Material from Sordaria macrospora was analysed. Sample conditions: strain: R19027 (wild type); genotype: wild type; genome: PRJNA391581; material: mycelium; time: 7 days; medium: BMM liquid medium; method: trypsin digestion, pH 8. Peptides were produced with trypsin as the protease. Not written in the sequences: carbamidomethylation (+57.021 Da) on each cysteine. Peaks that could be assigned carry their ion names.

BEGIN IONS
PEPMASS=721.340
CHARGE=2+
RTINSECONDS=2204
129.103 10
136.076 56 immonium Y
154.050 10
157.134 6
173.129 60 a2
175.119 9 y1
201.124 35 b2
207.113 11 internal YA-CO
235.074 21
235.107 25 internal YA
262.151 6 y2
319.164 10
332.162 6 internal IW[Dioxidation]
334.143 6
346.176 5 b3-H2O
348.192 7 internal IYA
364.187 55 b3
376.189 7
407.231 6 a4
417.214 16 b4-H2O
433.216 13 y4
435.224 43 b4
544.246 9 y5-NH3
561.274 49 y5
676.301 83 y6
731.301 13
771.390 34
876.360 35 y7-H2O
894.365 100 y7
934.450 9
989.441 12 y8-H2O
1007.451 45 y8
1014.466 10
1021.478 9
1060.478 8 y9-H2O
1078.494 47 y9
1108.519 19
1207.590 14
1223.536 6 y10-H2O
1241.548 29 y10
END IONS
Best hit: SIYAIW[Dioxidation]DQGNSR
Match confidence: 90%
Other possibilities: nothing close
Modifications: dioxidation on W6 | Formula: C62H92N18O22 | Monoisotopic mass: 1440.6634 Da | Intensity explained: 81% | Backbone bonds with an ion: 9 of 11 | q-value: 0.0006 | Observed mass: 1440.665 Da | Residues whose order the peaks leave open: S1-I2, G9-N10